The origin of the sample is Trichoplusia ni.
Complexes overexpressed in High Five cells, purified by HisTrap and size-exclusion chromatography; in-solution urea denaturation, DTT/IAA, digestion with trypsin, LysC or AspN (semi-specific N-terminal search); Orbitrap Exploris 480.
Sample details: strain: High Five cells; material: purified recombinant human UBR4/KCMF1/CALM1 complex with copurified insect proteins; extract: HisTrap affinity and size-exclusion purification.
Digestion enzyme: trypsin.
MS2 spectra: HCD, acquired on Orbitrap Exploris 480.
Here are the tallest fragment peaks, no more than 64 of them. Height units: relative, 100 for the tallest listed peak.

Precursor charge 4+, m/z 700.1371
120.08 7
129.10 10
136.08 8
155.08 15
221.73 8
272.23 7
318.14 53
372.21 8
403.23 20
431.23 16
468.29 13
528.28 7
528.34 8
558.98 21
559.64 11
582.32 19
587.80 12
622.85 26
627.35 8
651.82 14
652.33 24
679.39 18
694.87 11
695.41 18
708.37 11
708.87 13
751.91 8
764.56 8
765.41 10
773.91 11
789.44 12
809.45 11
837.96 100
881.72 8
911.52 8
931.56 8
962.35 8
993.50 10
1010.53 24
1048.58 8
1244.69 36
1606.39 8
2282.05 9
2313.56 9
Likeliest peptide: VPVTANLNSNIPGYLPVHC[Carbamidomethyl]IHQLLK
Assignment confidence: 0.90
Mods: carbamidomethylation on C19; Molecular formula: C127H205N35O34S; Monoisotopic mass: 2796.5109 Da; Share of listed intensity explained: 65%; Backbone bonds with an ion: 11 of 24; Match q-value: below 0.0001; From protein: Integrator complex subunit 2 (LOC113500971, A0A7E5WAJ7); Species: Trichoplusia ni
Fragment annotation: 911.52 [y7] | 1048.58 [y8] | 1244.69 [y10] | 622.85 [y10^2+] | 679.39 [y11^2+] | 789.44 [y13^2+] | 837.96 [y14^2+] | 558.98 [y14^3+] | 468.29 [b5] | 582.32 [b6] | 695.41 [b7] | 809.45 [b8] | 1010.53 [b10] | 129.10 [y1-18] | 993.50 [b10-17] | 155.08 [internal PG] | 318.14 [internal PGY] | 431.23 [internal IPGY] | 528.28 [internal PGYLP] | 627.35 [internal PGYLPV] | 136.08 [imm. Y]